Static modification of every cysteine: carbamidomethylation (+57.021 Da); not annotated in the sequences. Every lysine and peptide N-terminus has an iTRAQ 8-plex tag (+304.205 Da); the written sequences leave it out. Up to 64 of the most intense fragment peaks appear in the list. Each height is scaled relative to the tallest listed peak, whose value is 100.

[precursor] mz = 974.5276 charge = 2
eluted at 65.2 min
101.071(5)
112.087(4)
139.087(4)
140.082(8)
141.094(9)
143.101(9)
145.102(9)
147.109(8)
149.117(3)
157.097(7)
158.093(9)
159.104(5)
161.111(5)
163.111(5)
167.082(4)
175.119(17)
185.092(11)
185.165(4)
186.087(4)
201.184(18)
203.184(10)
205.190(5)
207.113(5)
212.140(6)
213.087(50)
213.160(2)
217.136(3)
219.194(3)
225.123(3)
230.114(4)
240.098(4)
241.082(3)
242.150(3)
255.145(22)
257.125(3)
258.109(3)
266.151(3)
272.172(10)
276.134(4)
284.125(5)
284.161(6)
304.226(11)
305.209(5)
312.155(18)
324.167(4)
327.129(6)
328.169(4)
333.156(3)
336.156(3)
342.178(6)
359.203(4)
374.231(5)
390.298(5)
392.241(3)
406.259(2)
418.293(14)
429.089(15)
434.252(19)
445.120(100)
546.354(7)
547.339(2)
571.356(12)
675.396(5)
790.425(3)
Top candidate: LQESFQGAPDVISPR - 99%
Modified residues: only the fixed ones | Error: +2.0 ppm | Matched intensity: 22% | Stretches of unproven order: S4-D10, V11-I12
Peak identities:
101.071(5) imm. Q
112.087(4) imm. R-NH3
139.087(4) unknown
140.082(8) unknown
141.094(9) unknown
143.101(9) unknown
145.102(9) unknown
147.109(8) unknown
149.117(3) unknown
157.097(7) unknown
158.093(9) y1-NH3
159.104(5) unknown
161.111(5) unknown
163.111(5) unknown
167.082(4) unknown
175.119(17) y1
185.092(11) unknown
185.165(4) unknown
186.087(4) unknown
201.184(18) unknown
203.184(10) unknown
205.190(5) unknown
207.113(5) unknown
212.140(6) unknown
213.087(50) unknown
213.160(2) unknown
217.136(3) unknown
219.194(3) unknown
225.123(3) unknown
230.114(4) unknown
240.098(4) unknown
241.082(3) unknown
242.150(3) unknown
255.145(22) y2-NH3
257.125(3) unknown
258.109(3) unknown
266.151(3) unknown
272.172(10) y2
276.134(4) unknown
284.125(5) unknown
284.161(6) unknown
304.226(11) unknown
305.209(5) whole tag
312.155(18) unknown
324.167(4) unknown
327.129(6) unknown
328.169(4) unknown
333.156(3) unknown
336.156(3) unknown
342.178(6) y3-NH3
359.203(4) y3
374.231(5) unknown
390.298(5) a1
392.241(3) unknown
406.259(2) unknown
418.293(14) b1
429.089(15) unknown
434.252(19) unknown
445.120(100) unknown
546.354(7) b2
547.339(2) unknown
571.356(12) y5
675.396(5) b3
790.425(3) unknown

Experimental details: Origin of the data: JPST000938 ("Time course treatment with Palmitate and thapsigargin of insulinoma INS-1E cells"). Sample: Rattus rattus. Digestion of the proteins employed trypsin. MS/MS on LTQ Orbitrap Velos, fragmentation by HCD.